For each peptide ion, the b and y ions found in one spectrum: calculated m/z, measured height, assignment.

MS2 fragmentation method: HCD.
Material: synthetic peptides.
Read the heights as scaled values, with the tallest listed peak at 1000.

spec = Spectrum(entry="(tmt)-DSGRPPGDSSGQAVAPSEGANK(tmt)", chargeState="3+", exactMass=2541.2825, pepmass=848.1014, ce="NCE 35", ions=[(323.180, 37, "b4++"), (345.197, 167, "b1"), (376.276, 241, "y1"), (432.229, 37, "b2"), (466.256, 241, "y7++"), (489.251, 19, "b3"), (490.319, 259, "y2"), (501.775, 56, "y8++"), (506.256, 611, "b8++"), (549.773, 19, "b9++"), (561.356, 111, "y3"), (593.289, 19, "b10++"), (618.377, 463, "y4"), (621.799, 56, "b11++"), (645.352, 148, "b4"), (685.829, 500, "b12++"), (721.347, 778, "b13++"), (747.420, 185, "y5"), (770.881, 537, "b14++"), (806.400, 407, "b15++"), (834.452, 259, "y6"), (898.442, 19, "b17++"), (931.505, 1000, "y7"), (949.476, 37, "y18++"), (962.964, 19, "b18++"), (1002.542, 389, "y8"), (1011.506, 130, "b8"), (1099.554, 37, "y21++"), (1101.610, 74, "y9"), (1172.647, 37, "y10"), (1185.570, 56, "b10"), (1242.591, 37, "b11"), (1370.650, 37, "b12"), (1441.687, 74, "b13"), (1531.791, 56, "y14"), (1540.755, 56, "b14"), (1611.792, 74, "b15")])

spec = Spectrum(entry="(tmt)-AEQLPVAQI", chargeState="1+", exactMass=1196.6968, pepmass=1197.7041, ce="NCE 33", ions=[(260.160, 20, "y2"), (301.207, 80, "b1"), (331.198, 30, "y3"), (430.250, 250, "b2"), (527.319, 150, "y5"), (558.308, 960, "b3"), (640.403, 30, "y6"), (671.393, 1000, "b4"), (768.445, 130, "b5"), (867.514, 260, "b6"), (938.551, 190, "b7"), (1066.609, 100, "b8")])

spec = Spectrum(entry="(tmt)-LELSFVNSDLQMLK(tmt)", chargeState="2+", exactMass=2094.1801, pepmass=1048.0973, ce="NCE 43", ions=[(343.254, 550, "b1"), (376.276, 580, "y1"), (472.297, 1000, "b2"), (489.360, 250, "y2"), (585.381, 320, "b3"), (620.400, 170, "y3"), (672.413, 440, "b4"), (748.459, 60, "y4"), (819.481, 220, "b5"), (861.543, 80, "y5"), (918.550, 100, "b6"), (976.570, 10, "y6"), (1032.593, 40, "b7"), (1063.602, 20, "y7"), (1119.625, 10, "b8"), (1177.645, 20, "y8"), (1234.652, 90, "b9"), (1347.736, 20, "b10")])

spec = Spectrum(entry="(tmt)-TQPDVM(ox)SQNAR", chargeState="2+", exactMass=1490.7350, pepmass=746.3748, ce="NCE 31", ions=[(175.119, 200, "y1"), (246.156, 40, "y2"), (331.218, 510, "b1"), (459.276, 950, "b2"), (488.258, 40, "y4"), (575.290, 130, "y5"), (671.356, 1000, "b4"), (770.425, 250, "b5"), (821.393, 480, "y7"), (917.460, 70, "b6"), (1033.473, 630, "y9"), (1132.551, 60, "b8"), (1161.532, 180, "y10")])

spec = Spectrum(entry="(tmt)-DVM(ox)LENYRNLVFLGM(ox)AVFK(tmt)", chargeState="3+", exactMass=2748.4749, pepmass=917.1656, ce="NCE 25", ions=[(345.197, 333, "b1"), (376.276, 500, "y1"), (444.266, 167, "b2"), (523.344, 1000, "y2"), (622.413, 500, "y3"), (633.821, 167, "b8++"), (693.450, 333, "y4"), (747.385, 167, "b10++"), (796.919, 500, "b11++"), (870.453, 500, "b12++"), (897.507, 667, "y6"), (926.995, 500, "b13++"), (955.506, 333, "b14++"), (959.035, 333, "y14++"), (1010.591, 167, "y7"), (1029.024, 333, "b15++"), (1064.542, 333, "b16++"), (1114.076, 500, "b17++"), (1153.616, 167, "y17++"), (1157.659, 167, "y8")])

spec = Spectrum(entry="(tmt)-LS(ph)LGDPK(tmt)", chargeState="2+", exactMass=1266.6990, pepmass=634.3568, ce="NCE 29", ions=[(343.254, 70, "b1"), (376.276, 40, "y1"), (473.328, 1000, "y2"), (510.253, 40, "b2"), (588.355, 10, "y3"), (623.337, 20, "b3"), (645.377, 60, "y4"), (680.358, 10, "b4"), (758.461, 60, "y5"), (795.385, 280, "b5")])